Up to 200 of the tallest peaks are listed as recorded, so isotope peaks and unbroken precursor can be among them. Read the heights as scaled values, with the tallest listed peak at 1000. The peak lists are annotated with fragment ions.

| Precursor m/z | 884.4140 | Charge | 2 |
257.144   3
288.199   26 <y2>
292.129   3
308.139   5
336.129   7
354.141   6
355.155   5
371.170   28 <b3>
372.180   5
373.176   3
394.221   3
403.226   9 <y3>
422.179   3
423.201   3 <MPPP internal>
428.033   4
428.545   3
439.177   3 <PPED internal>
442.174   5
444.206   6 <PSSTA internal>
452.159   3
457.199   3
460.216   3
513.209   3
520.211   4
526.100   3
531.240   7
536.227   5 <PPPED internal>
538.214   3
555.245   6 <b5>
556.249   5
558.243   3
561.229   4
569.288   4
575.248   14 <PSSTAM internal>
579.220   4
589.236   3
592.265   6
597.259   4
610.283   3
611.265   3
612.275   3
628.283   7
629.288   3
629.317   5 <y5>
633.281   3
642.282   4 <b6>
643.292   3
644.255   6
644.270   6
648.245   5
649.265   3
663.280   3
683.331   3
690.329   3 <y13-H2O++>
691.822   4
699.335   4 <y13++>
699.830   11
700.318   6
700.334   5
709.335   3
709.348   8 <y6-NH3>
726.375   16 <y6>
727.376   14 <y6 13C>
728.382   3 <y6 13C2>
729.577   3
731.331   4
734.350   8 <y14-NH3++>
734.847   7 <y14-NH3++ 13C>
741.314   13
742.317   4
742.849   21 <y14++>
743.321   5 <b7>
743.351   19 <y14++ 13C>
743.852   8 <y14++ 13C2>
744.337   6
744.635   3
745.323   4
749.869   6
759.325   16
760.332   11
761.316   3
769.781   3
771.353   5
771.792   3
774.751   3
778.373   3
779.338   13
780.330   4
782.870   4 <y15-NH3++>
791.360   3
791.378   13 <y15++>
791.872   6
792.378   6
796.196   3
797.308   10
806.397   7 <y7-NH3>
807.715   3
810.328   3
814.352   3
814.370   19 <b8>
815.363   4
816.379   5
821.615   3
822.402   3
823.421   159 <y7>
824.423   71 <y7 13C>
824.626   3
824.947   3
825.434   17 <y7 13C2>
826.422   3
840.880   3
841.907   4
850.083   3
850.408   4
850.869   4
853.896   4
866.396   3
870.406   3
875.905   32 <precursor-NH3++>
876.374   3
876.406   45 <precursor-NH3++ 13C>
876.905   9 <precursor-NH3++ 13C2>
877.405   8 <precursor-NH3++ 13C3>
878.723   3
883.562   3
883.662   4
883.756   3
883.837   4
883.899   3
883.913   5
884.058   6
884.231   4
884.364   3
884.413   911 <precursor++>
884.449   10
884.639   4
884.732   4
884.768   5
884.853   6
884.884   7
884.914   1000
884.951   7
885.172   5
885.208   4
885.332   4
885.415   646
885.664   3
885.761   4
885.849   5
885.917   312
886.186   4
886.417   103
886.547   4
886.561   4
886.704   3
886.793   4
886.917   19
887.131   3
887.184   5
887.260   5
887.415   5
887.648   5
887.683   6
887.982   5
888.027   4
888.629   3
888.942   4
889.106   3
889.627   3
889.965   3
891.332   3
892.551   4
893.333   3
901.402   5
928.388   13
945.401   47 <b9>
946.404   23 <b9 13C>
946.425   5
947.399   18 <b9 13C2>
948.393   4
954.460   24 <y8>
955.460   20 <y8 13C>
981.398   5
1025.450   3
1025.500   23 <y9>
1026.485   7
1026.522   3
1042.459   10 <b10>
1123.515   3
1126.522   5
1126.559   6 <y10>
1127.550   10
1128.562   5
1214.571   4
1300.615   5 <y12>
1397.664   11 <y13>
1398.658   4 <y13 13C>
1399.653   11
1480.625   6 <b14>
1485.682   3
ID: WPSPSSTAMPPPEDLR
How sure: confident
Modified residues: none
Mass error: -9.2 ppm
Matched intensity: 38%
Backbone bonds with an ion: 13 of 15
Observed mass: 1766.813 Da

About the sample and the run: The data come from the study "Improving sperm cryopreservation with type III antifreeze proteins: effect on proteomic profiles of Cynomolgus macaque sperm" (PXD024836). Recorded for this sample: organism: Macaca fascicularis; material: sperm. The enzyme used for digestion was trypsin. Data were collected on timsTOF Pro.